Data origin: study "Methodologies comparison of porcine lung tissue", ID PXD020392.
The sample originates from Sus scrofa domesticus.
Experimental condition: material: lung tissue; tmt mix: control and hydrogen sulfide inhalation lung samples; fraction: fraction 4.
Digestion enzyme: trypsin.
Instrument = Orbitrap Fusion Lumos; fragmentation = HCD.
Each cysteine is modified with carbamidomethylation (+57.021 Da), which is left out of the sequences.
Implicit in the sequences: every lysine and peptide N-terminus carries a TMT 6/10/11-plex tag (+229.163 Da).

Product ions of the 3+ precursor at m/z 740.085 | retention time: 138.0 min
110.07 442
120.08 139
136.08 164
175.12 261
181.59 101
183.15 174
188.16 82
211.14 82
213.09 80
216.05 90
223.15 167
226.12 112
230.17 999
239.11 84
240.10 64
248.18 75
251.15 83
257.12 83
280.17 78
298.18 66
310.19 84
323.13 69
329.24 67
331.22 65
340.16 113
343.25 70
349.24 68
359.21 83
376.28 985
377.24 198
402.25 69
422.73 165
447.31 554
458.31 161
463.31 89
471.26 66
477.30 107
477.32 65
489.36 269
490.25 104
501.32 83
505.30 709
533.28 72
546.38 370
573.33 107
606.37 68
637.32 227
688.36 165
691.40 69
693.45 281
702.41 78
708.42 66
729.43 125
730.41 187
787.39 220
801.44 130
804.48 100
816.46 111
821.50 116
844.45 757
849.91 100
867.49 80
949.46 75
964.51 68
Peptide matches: {"FQPQNPLSGAQQFVAK": "99%"}
Modified residues: only the fixed ones; Monoisotopic mass: 2217.2312 Da; Bond coverage: 9 of 15; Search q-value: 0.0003; Protein: Transcriptional adapter 1 (TADA1, F1S248); Residues: 113-128; Protein's organism: Sus scrofa; Order not fixed by the main ion series: P3-Q4, P6-Q11
Identified fragments:
  230.17 tag ion
  376.28 y1
  844.45 b5
  505.30 b2
  447.31 y2
  546.38 y3
  693.45 y4
  377.24 b1
  730.41 b4
  183.15 int PL-CO
  120.08 F immonium
  821.50 y5
  340.16 int PQN
  226.12 int QP
  816.46 a5
  477.30 a2
  804.48 y5-NH3
  257.12 int QQ
  211.14 int PL
  280.17 int PLS-H2O
  702.41 a4
  349.24 a1
  298.18 int PLS